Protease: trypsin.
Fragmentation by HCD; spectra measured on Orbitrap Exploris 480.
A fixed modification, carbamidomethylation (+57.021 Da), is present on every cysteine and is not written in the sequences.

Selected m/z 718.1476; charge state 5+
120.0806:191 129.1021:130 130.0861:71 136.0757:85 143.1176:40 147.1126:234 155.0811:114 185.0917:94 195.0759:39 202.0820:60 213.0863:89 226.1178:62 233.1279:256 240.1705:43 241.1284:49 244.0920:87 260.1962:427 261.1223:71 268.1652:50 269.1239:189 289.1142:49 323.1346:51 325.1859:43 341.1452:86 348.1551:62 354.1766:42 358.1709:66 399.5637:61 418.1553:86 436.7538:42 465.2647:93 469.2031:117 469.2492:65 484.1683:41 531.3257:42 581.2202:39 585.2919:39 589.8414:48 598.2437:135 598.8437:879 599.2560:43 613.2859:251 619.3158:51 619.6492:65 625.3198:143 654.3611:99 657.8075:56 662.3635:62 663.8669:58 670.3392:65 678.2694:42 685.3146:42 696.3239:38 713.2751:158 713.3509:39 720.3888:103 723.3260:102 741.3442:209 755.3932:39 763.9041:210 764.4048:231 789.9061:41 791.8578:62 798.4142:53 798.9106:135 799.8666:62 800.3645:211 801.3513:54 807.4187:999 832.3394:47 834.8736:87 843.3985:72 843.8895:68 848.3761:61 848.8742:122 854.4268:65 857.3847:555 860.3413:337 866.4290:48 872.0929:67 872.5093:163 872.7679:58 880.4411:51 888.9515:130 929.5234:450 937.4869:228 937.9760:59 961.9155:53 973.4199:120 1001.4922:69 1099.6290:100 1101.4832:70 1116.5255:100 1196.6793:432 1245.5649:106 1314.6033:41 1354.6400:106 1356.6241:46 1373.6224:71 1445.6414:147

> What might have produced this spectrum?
{"DPQQEDFLQGRMPGNPYSSNEPGIGPLMRDIK": 0.98}

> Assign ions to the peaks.
120.0806	imm. F
129.1021	y1-H2O
130.0861	y1-NH3
136.0757	imm. Y
147.1126	y1
155.0811	int(PG)
185.0917	a2
195.0759	b2-H2O
202.0820	int(SN)
213.0863	b2
226.1178	int(PQ)
233.1279	int(PY-CO)
244.0920	int(NE)
260.1962	y2
261.1223	int(PY)
268.1652	int(PGI)
269.1239	int(PGN)
289.1142	int(SSN)
323.1346	b3-H2O
325.1859	int(PGIG)
341.1452	b3
348.1551	int(PYS)
354.1766	int(PQQ)
399.5637	y11^3
418.1553	int(SSNE)
436.7538	y7^2
465.2647	y8^2
469.2031	b4
531.3257	y4
581.2202	b5-NH3
589.8414	y11-H2O^2
598.2437	b5
598.8437	y11^2
625.3198	y17^3
654.3611	y12-H2O^2
657.8075	b11^2
662.3635	y5
678.2694	int(PYSSNE)
713.2751	b6
720.3888	y13^2
723.3260	b12^2
755.3932	y14-NH3^2
763.9041	y14^2
764.4048	y14^2 isotope
791.8578	b14-NH3^2
798.4142	y15-H2O^2
798.9106	y15-NH3^2
800.3645	b14^2
807.4187	y15^2
848.3761	b15-H2O^2
848.8742	b15-NH3^2
857.3847	b15^2
860.3413	b7
872.0929	y24^3
872.5093	y7
880.4411	y16-NH3^2
888.9515	y16^2
929.5234	y8
973.4199	b8
1099.6290	y10
1101.4832	b9
1196.6793	y11
1314.6033	b11
1445.6414	b12

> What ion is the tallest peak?
Peak m/z 807.4187 -> y15^2: the last 15 residues (SSNEPGIGPLMRDIK), charge 2+.

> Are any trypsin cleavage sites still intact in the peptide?
2, C-terminal to R11 and R29.